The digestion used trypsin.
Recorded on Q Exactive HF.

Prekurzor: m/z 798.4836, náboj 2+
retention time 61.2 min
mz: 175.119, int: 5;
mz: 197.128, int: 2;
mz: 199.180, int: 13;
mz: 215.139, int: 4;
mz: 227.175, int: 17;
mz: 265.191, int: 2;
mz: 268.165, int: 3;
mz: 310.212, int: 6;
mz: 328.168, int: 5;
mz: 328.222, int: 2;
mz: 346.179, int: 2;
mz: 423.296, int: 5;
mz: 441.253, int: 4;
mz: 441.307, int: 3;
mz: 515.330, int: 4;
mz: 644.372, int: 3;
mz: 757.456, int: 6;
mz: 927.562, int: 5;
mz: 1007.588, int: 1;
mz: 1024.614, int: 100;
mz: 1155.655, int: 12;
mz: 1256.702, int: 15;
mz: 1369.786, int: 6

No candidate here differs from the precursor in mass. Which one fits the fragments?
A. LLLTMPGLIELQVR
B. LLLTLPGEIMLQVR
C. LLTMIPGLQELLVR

Answer: A
The b and y ion matches total 11 for A, 7 for B and 7 for C.

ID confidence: 0.99
Assignments: y_1 175.119, LT-H2O internal 197.128, a_2 199.180, LT internal 215.139, b_2 227.175, PGL internal 268.165, LLT-H2O internal 310.212, LTM-H2O internal 328.168, LLT internal 328.222, LTM internal 346.179, b_4-H2O 423.296, b_4 441.307, y_4 515.330, y_5 644.372, y_6 757.456, y_8 927.562, y_9-NH3 1007.588, y_9 1024.614, y_10 1155.655, y_11 1256.702, y_12 1369.786